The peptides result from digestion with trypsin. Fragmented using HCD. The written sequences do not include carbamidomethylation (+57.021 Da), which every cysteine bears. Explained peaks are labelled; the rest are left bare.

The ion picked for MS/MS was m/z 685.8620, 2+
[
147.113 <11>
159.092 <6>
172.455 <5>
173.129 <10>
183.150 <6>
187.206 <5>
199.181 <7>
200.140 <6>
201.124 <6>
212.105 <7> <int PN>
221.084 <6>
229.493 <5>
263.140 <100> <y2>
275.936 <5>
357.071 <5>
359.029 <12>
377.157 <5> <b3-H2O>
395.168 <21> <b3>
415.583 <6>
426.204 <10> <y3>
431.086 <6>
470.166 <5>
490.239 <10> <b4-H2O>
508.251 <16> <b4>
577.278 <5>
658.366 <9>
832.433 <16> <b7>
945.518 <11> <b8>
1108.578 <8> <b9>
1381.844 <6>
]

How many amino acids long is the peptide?
Its length is 11 residues.

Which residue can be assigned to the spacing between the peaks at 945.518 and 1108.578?
Peak-to-peak difference 163.060; matches tyrosine (Y), residue mass 163.063.

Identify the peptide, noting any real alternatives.
EQHLPNILYPF
P(correct): 99%
Other possibilities: none close

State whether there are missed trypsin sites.
None were missed.

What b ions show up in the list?
b3, b4, b7, b8 and b9.